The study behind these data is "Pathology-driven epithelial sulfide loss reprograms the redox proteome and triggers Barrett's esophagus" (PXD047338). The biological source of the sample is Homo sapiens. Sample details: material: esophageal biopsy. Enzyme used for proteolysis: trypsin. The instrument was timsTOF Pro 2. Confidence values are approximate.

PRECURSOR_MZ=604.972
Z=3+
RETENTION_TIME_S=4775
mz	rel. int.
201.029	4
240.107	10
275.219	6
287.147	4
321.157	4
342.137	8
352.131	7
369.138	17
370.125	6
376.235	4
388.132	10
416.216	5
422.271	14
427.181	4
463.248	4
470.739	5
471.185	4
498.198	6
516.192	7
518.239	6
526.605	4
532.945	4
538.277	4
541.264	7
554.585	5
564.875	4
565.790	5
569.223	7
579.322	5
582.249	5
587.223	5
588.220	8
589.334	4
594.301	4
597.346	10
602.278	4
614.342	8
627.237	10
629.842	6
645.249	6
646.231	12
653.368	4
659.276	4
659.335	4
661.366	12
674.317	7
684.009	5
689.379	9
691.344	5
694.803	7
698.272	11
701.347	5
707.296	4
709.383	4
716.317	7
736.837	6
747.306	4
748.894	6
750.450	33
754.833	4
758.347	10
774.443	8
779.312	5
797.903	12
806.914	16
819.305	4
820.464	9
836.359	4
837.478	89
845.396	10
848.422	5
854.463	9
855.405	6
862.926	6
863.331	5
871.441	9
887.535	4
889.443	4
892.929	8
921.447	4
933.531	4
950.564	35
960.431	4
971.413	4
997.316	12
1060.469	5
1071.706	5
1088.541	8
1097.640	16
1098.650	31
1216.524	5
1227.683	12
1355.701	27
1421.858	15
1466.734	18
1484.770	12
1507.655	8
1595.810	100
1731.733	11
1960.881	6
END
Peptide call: AEQEEEFISNTLFKK (0.99)
Calculated monoisotopic mass: 1811.8941 Da; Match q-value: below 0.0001; Taxon: Homo sapiens; Observed mass: 1811.894 Da; Residues the ladder does not order: N10-L12, F13-K15
Peak identities:
  1595.81 y13-17
  837.48 y7
  950.56 y8
  750.45 y6
  1355.70 y11
  1466.73 y12-18
  806.91 y13^2
  1097.64 y9
  422.27 y3
  797.90 y13-18^2
  1484.77 y12
  698.27 b6-18
  388.13 int EEE
  820.46 y7-17
  871.44 y14^2
  569.22 b5-18
  516.19 int EQEE
  862.93 y14-17^2
  370.13 int EEE-18
  416.22 int ISNT
  587.22 b5
  863.33 b7
  538.28 y13^3
  933.53 y8-17